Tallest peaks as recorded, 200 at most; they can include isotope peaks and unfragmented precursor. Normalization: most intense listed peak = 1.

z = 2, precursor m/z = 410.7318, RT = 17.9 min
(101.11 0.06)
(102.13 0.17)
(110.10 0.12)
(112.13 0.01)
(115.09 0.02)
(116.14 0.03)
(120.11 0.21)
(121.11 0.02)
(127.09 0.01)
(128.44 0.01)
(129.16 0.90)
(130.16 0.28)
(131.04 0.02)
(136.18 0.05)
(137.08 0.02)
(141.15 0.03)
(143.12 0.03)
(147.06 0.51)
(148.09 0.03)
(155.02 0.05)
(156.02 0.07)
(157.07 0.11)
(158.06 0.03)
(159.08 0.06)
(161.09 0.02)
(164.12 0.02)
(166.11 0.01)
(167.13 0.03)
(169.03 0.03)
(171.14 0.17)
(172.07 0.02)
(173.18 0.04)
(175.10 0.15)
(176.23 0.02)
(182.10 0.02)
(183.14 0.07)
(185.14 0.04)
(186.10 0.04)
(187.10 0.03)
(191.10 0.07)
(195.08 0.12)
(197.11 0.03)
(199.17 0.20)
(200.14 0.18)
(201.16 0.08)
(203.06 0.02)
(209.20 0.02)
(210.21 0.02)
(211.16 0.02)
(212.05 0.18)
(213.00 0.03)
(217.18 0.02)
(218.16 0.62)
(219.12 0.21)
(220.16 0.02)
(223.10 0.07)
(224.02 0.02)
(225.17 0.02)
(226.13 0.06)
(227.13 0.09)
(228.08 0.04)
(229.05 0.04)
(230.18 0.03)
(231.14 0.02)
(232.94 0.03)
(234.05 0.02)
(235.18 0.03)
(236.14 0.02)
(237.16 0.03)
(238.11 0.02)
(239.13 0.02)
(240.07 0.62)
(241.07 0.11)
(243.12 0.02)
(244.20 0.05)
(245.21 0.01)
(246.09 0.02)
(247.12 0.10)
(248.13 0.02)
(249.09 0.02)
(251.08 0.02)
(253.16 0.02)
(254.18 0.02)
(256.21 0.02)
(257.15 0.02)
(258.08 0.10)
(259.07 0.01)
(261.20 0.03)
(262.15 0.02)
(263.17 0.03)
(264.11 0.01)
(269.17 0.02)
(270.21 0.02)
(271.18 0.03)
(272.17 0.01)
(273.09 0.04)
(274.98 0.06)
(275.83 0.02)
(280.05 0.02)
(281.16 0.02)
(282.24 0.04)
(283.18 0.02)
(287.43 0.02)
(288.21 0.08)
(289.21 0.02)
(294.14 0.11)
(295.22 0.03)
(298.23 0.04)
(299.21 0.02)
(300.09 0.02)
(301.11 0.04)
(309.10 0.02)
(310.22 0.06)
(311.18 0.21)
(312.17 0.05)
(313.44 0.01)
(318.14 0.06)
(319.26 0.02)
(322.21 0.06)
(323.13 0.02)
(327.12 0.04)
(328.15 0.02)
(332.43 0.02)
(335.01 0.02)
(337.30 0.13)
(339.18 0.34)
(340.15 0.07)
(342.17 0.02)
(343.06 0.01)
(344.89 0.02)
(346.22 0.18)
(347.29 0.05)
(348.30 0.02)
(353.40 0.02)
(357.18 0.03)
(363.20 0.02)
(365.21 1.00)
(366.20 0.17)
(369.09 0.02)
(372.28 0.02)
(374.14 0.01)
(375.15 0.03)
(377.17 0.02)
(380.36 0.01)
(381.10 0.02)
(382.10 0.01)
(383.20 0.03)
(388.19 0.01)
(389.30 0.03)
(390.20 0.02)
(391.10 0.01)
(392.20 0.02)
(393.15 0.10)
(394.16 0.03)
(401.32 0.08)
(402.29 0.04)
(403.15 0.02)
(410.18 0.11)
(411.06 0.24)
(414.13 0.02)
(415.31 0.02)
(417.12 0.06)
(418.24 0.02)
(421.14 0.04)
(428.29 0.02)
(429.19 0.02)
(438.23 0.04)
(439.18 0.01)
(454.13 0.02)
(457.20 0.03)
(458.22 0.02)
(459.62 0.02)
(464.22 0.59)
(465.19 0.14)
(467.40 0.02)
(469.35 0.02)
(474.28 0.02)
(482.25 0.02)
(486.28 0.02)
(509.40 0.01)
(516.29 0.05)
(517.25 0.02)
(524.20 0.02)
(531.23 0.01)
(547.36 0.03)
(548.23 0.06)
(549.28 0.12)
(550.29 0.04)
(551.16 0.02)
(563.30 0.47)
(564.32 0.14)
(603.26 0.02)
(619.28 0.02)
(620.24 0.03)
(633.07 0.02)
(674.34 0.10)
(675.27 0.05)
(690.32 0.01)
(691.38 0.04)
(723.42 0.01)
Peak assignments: 147.06 -> y1; 218.16 -> y2; 365.21 -> y3; 464.22 -> y4; 563.30 -> y5; 691.38 -> y6; 346.22 -> y6(2+); 258.08 -> b2; 357.18 -> b3; 674.34 -> b6; 240.07 -> b2-H2O; 339.18 -> b3-H2O; 438.23 -> b4-H2O; 120.11 -> imm(F); 366.20 -> y3 13C; 465.19 -> y4 13C; 564.32 -> y5 13C; 675.27 -> b6 13C
Peptide matches:
1. EQVVFAK, confident, 99%
Formula: C38H61N9O11
Calculated mass: 819.4491 Da
Bond coverage: 6 of 6
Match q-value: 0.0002
Source protein: Isoform 7 of Obscurin (OBSCN, Q5VST9-7)
Taxon: Homo sapiens
Precursor neutral mass: 819.449 Da
Residues the ladder does not order: none

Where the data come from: The sample is from Homo sapiens. Conditions of this sample: material: skeletal muscle biopsy; clinical group: healthy (no neuromuscular disorder); extract: whole tissue protein lysate, tryptic digest. Proteins were proteolysed with trypsin. Data were collected with HCD fragmentation on Orbitrap Fusion Lumos. MS2 resolution: low (0.5 m/z tolerance).